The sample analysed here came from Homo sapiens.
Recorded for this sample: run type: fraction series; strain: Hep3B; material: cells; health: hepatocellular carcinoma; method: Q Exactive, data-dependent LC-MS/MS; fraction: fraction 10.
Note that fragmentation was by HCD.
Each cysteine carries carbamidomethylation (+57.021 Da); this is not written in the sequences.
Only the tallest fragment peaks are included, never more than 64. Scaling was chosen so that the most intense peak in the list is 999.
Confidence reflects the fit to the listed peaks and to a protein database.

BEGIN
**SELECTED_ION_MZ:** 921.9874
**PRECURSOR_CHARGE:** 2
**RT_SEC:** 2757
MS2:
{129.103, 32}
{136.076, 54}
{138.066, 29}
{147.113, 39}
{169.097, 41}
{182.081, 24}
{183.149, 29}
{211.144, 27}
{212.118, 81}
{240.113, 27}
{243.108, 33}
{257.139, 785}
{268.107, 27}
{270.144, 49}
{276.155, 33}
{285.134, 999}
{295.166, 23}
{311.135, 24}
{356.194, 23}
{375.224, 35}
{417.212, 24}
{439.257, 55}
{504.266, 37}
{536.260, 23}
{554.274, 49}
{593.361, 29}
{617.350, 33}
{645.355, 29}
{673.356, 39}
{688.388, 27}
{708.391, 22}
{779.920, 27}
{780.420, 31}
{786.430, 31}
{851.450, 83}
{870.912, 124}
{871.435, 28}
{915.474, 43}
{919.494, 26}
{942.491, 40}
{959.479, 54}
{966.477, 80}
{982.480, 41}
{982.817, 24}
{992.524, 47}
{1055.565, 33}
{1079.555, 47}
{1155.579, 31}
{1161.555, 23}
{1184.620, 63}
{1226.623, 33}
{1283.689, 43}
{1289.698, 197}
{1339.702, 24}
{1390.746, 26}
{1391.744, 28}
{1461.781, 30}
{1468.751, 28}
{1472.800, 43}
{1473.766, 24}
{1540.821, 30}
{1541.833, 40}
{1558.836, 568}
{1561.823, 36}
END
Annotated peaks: 147.11 -> y1 +K | 276.16 -> y2 +E | 375.22 -> y3 +V | 504.27 -> y4 +E | 617.35 -> y5 +L | 688.39 -> y6 +A | 851.45 -> y7 +Y | 966.48 -> y8 +D | 1079.56 -> y9 +L | 1289.70 -> y11 +PL | 645.36 -> y11^2 | 1390.75 -> y12 +T | 1461.78 -> y13 +A | 1558.84 -> y14 +P | 779.92 -> y14^2 | 285.13 -> b2 +HF | 554.27 -> b5 +PAT | 992.52 -> b9 | 1155.58 -> b10 +Y | 1226.62 -> b11 +A | 1339.70 -> b12 +L | 1468.75 -> b13 +E | 129.10 -> y1-H2O | 1540.82 -> y14-H2O | 536.26 -> b5-H2O | 257.14 -> a2 | 169.10 -> int PA | 183.15 -> int PL-CO | 211.14 -> int PL | 270.14 -> int PAT | 417.21 -> int FPAT | 439.26 -> int PLLD | 673.36 -> int PLLDYA | 136.08 -> imm. Y | 780.42 -> y14^2 M+1 | 1391.74 -> y12 M+1 | 1541.83 -> y14-H2O M+1
Peptide candidates: {"HFPATPLLDYALEVEK": "very strong"}
Modified residues: none
Formula: C87H131N19O25
Theoretical neutral mass: 1841.9564 Da
Precursor error: +2.1 ppm
Intensity explained: 79%
Cleavages seen: 13 of 15
Protein match: ATP-citrate synthase (ACLY, P53396)
Measured neutral mass: 1841.960 Da